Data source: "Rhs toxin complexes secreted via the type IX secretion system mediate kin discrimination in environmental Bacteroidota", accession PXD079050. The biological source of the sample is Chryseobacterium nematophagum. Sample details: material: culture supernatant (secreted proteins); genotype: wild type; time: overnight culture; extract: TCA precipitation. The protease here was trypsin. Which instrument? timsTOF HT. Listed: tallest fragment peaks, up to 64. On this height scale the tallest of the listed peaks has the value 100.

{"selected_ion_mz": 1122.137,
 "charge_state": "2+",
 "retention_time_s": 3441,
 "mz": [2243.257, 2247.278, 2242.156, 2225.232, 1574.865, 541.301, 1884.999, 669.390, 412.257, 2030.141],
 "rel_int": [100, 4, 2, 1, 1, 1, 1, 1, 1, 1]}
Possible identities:
- NVVVEKPFTVTVLEAEELVK [very likely, 90%]
Mods: none | Chemical formula: C103H171N23O32 | Calculated mass: 2242.2461 Da | Intensity explained: 94% | Bond coverage: 5 of 19 | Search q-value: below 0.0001 | Neutral mass: 2242.259 Da | Order not shown by the fragments: N1-V2, P7-E17, L18-K20
Ions assigned: 412.257 [b_4] | 541.301 [b_5] | 669.390 [b_6] | 1574.865 [y_14] | 1884.999 [b_17] | 2030.141 [y_18] | 2243.257 [precursor]